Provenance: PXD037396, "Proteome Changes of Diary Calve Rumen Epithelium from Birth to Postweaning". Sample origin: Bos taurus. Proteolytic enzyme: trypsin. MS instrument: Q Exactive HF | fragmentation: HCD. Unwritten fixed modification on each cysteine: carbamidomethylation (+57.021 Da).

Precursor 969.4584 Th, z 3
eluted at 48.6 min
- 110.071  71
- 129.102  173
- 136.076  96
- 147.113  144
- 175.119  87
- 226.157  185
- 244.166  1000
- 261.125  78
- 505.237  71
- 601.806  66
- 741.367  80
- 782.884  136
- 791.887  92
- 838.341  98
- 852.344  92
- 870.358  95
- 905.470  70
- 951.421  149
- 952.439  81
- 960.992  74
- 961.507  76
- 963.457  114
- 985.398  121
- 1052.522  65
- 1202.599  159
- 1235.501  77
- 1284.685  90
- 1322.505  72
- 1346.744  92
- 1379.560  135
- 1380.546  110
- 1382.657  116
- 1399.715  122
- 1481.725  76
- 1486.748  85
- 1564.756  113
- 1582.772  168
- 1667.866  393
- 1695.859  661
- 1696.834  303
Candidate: RPIIQFVESVDDKGSSYFSMDSGEGR (prob. 90%)
Formula: C125H192N34O44S; Precursor error: -0.6 ppm; Explained intensity: 17%; Bond coverage: 8 of 25; Observed mass: 2905.353 Da; Residues whose order the peaks leave open: R1-D11, G14-S15, S16-Y17, S19-D21, S22-G25
Interpreted peaks: [(136.08, "imm Y"), (175.12, "y1"), (505.24, "y5"), (838.34, "y8"), (963.46, "precursor-H2O+++"), (985.40, "y9"), (1235.50, "y11"), (1284.69, "b11"), (1379.56, "y13"), (1399.72, "b12")]